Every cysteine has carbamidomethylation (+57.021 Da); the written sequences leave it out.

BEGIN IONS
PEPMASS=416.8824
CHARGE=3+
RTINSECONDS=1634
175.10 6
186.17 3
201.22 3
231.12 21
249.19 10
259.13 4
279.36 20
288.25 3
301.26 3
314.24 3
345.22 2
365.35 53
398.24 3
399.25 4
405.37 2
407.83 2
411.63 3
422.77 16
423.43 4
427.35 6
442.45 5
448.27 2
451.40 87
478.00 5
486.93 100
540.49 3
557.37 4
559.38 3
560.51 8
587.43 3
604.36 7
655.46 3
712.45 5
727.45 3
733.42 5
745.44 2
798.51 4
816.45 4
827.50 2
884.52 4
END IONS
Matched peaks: 486.93 = y9++; 451.40 = y8++; 365.35 = y6++; 279.36 = y4++; 422.77 = y7++; 249.19 = a2; 560.51 = y10++; 427.35 = y3-NH3; 175.10 = y1; 259.13 = b2-H2O; 557.37 = y4; 314.24 = y2-NH3; 405.37 = b4
Proposed peptide: EFAGDGDLIRR (confidence 99%)
PTMs: none
Elemental formula: C53H85N17O18
Monoisotopic mass: 1247.6258 Da
Precursor error: -0.4 ppm
Matched intensity: 74%
Backbone bonds with an ion: 7 of 10
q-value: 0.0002
Residues the ladder does not order: G6-D7, L8-R10

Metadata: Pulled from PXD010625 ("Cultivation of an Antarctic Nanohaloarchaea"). Recorded for this sample: run type: fraction series; organism: Candidatus Nanohaloarchaeum antarcticus with Halorubrum lacusprofundi (enrichment co-culture); material: cells (whole cell protein extract); extract: SDS-PAGE gel slice, in-gel trypsin digest; fraction: gel slice 95-175 kDa. Digested with trypsin. Analysis was carried out on Orbitrap Fusion Lumos. The fragment scans are low resolution (about ±0.5 m/z).